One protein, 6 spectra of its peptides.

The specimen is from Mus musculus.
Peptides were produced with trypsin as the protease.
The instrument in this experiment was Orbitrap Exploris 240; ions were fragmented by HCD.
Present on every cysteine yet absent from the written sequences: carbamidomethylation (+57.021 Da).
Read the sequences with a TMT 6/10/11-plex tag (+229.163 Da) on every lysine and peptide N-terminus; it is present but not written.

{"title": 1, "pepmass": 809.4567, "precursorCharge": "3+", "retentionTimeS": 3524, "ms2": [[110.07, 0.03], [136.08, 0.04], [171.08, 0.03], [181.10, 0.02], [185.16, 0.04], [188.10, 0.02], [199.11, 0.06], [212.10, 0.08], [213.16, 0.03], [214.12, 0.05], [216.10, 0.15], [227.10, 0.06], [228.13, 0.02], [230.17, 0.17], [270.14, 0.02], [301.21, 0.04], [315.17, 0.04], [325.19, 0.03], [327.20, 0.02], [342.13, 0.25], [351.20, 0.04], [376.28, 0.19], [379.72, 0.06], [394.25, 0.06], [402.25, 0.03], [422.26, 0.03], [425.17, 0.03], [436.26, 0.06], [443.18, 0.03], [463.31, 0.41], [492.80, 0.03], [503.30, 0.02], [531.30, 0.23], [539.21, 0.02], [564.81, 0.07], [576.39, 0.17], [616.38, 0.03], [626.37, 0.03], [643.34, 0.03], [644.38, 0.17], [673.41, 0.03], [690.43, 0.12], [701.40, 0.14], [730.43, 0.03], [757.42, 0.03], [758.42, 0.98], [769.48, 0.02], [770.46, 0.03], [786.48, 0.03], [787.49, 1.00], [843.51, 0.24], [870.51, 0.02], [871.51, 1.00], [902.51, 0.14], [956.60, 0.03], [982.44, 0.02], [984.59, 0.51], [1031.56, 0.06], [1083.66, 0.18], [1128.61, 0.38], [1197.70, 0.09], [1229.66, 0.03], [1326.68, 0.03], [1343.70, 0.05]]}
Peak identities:
181.10 internal TP-18
185.16 internal LV-28
188.10 internal NT-28
199.11 internal TP
212.10 internal PN
213.16 internal LV
214.12 internal VN
216.10 internal NT
227.10 internal PE
228.13 internal NL
230.17 cleaved tag
301.21 b1
315.17 internal VNT
325.19 internal PNL
327.20 internal LVN
342.13 internal PED
376.28 y1
394.25 y5(2+)
402.25 b2
443.18 internal TPED
463.31 y2
503.30 a3
531.30 b3
564.81 y8(2+)
576.39 y3
616.38 a4
626.37 b4-18
644.38 b4
673.41 y4-17
690.43 y4
701.40 b5
730.43 a6
758.42 b6
769.48 y5-18
770.46 y5-17
787.49 y5
843.51 a7
871.51 b7
902.51 y6
956.60 a8
984.59 b8
1031.56 y7
1083.66 b9
1128.61 y8
1197.70 b10
1229.66 y9
1326.68 y10-17
1343.70 y10
Ranking:
- ATEIGGILVNTPEDPNLSK	0.99

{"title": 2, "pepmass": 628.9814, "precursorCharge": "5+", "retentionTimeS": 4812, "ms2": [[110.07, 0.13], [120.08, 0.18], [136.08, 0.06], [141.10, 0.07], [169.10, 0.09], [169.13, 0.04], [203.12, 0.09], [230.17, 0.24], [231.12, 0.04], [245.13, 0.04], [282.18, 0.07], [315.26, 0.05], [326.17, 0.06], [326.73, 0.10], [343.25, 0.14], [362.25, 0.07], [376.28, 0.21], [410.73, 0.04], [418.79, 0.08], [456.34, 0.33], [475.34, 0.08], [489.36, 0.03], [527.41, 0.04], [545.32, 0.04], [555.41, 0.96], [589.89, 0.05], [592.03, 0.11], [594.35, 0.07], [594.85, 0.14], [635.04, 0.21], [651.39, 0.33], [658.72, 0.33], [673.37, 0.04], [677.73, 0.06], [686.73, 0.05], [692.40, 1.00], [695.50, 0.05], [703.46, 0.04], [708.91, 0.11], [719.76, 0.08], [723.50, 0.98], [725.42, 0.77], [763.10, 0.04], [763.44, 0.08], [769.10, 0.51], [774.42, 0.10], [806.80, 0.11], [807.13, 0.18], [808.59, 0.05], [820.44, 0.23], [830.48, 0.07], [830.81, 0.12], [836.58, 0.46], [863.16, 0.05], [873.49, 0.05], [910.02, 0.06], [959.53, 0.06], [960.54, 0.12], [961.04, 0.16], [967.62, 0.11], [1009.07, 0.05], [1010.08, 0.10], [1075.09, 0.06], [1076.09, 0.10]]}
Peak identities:
141.10 internal PA-28
169.10 internal PA
203.12 internal MV-28
230.17 cleaved tag
231.12 internal MV
245.13 internal LM
282.18 internal PAL
315.26 a1
343.25 b1
376.28 y1
410.73 y5(2+)
456.34 b2
527.41 a3
545.32 y7(2+)
555.41 b3
592.03 y11(3+)
594.35 y3
594.85 y8(2+)
635.04 y12(3+)
651.39 y9(2+)
658.72 y13(3+)
673.37 internal AEKD
692.40 y14(3+)
695.50 a5
708.91 y10(2+)
723.50 b5
725.42 y15(3+)
769.10 y16(3+)
806.80 y17(3+)
807.13 y17(3+) M+1
808.59 a6
820.44 y5
830.48 y18(3+)
830.81 y18(3+) M+1
836.58 b6
967.62 b7
Ranking:
- ILVPALMVTAEKDIVLRPEMSK	0.99

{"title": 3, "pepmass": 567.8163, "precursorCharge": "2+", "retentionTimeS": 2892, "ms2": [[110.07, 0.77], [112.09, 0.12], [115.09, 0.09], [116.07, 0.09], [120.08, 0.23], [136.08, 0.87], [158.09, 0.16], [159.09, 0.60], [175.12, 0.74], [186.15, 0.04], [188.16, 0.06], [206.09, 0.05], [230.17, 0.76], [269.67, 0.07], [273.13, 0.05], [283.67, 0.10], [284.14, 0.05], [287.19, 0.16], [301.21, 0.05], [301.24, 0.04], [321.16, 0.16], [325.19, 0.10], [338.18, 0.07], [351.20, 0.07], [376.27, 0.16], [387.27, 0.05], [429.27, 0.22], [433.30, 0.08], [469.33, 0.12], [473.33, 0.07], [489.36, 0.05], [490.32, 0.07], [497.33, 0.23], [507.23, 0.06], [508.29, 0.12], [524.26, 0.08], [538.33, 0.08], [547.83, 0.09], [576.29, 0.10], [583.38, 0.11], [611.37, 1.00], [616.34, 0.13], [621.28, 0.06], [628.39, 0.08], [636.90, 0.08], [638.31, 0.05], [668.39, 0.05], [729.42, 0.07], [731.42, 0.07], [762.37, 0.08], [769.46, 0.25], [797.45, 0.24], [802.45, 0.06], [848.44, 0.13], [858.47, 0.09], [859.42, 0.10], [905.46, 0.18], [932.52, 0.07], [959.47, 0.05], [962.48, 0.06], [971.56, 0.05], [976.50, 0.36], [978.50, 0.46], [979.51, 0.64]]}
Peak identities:
112.09 immonium R-17
136.08 immonium Y
158.09 y1-17
159.09 immonium W
175.12 y1
230.17 cleaved tag
287.19 b1
321.16 y2-17
325.19 internal PLN
338.18 y2
469.33 a3
497.33 b3
507.23 y3-17
524.26 y3
583.38 a4
611.37 b4
621.28 y4-17
638.31 y4
769.46 a5
797.45 b5
848.44 y6
Ranking:
- GPLNWYR	0.99

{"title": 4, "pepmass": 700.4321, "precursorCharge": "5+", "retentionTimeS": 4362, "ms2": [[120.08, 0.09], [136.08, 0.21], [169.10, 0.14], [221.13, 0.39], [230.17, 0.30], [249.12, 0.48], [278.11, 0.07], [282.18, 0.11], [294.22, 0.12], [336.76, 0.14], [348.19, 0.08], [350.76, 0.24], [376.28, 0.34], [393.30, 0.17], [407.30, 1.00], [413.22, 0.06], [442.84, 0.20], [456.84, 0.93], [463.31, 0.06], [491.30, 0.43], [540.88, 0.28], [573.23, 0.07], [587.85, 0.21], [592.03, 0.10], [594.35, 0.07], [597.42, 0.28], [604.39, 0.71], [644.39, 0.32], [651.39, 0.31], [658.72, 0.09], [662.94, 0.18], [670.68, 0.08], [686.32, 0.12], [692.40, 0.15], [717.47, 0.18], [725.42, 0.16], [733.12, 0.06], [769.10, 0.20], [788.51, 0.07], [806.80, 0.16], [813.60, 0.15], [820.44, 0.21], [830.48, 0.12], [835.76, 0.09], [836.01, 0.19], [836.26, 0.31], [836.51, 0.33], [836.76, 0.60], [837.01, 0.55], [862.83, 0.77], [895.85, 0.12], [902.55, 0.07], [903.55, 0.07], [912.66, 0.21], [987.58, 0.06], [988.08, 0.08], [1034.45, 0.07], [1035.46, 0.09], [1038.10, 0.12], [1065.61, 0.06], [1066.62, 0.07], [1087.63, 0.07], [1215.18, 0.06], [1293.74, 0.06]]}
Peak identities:
169.10 internal PA
230.17 cleaved tag
282.18 internal PAL
294.22 b1(2+)
350.76 b2(2+)
376.28 y1
407.30 b3(2+)
413.22 internal PALM
456.84 b4(2+)
463.31 y2
540.88 b6(2+)
592.03 y11(3+)
594.35 y3
597.42 b7(2+)
651.39 y9(2+)
658.72 y13(3+)
662.94 b8(2+)
692.40 y14(3+)
725.42 y15(3+)
733.12 b14(3+)
769.10 y16(3+)
806.80 y17(3+)
813.60 b3
820.44 y5
830.48 y18(3+)
862.83 y19(3+)
895.85 y20(3+)
912.66 b4
987.58 y13(2+)
988.08 y13(2+) M+1
1038.10 y14(2+)
1087.63 y15(2+)
1293.74 y19(2+)
Ranking:
- KILVPALMVTAEKDIVLRPEMSK	0.99

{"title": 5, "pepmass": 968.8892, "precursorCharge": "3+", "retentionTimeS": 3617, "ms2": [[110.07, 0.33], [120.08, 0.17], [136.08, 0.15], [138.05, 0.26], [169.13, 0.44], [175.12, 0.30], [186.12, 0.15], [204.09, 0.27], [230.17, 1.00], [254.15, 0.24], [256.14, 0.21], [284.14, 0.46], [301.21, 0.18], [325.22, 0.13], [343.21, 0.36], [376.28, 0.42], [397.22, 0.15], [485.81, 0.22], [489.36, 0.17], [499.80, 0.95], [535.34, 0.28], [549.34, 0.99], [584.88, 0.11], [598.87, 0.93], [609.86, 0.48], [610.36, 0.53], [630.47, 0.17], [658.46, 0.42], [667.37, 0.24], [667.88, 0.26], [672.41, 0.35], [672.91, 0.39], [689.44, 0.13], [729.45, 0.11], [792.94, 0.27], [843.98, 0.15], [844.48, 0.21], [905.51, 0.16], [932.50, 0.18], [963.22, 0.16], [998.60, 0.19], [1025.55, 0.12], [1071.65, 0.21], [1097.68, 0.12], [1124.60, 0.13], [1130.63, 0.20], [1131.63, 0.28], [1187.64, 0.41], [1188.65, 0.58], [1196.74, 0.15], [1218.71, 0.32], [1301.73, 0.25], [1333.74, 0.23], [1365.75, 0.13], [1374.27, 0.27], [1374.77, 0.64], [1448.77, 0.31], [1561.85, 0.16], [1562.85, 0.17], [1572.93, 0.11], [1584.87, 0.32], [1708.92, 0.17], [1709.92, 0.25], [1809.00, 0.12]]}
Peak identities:
120.08 immonium F
175.12 y1
230.17 cleaved tag
301.21 b1
343.21 y3
499.80 b5(2+)
549.34 b6(2+)
598.87 b7(2+)
609.86 y9(2+)
610.36 y9(2+) M+1
630.47 a2
658.46 b2
667.37 y10(2+)
667.88 y10(2+) M+1
672.41 b8(2+)
672.91 b8(2+) M+1
843.98 b11(2+)
844.48 b11(2+) M+1
963.22 prec-17(3+)
998.60 b5
1071.65 y8
1097.68 b6
1196.74 b7
1218.71 y9
1333.74 y10
1448.77 y11
1561.85 y12
1562.85 y12 M+1
1708.92 y13
1709.92 y13 M+1
Ranking:
- AKPNEVVFLDDFGSNLKPAR	0.99

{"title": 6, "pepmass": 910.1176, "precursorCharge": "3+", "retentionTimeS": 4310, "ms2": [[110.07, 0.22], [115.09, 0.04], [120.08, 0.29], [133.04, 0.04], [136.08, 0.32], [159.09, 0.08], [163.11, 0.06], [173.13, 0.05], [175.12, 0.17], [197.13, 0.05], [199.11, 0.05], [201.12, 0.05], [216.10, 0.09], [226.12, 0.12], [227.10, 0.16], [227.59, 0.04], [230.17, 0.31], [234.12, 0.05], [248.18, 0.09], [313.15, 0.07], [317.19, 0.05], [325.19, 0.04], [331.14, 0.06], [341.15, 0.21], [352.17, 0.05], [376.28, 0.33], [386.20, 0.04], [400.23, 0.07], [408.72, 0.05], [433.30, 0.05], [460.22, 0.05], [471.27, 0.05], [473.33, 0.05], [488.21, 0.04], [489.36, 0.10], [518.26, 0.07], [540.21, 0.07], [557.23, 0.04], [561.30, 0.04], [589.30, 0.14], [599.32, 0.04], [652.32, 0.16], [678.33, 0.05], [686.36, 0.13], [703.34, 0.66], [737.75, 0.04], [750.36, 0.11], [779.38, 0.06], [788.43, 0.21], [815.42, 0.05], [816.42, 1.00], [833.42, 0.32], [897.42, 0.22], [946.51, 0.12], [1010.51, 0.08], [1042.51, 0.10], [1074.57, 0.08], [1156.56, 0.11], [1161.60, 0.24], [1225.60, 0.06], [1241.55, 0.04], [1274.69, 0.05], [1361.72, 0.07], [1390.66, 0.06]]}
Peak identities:
120.08 immonium F
133.04 immonium C(cam)
175.12 y1
230.17 cleaved tag
317.19 y3
325.19 internal NLP
341.15 internal PEN
400.23 y4-64
471.27 y5-64
488.21 internal PENF
518.26 b3
561.30 a4
589.30 b4
599.32 y6-64
686.36 y7-64
703.34 b5
750.36 y7
788.43 a6
816.42 b6
833.42 y8-64
897.42 y8
946.51 y9-64
1010.51 y9
1042.51 b8
1074.57 y10-64
1156.56 b9
1161.60 y11-64
1225.60 y11
1274.69 y12-64
1361.72 y13-64
1390.66 b11
Ranking:
- ACGANLPENFSISQIFSQAM(+15.99)AAR	0.99

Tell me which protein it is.
Bifunctional epoxide hydrolase 2 (Ephx2, P34914).

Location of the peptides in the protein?
ACGANLPENFSISQIFSQAMAAR (77-99), AKPNEVVFLDDFGSNLKPAR (175-194), ATEIGGILVNTPEDPNLSK (421-439), GPLNWYR (460-466), KILVPALMVTAEKDIVLRPEMSK (482-504), ILVPALMVTAEKDIVLRPEMSK (483-504).

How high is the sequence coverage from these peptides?
17% coverage, from 92 of 554 residues.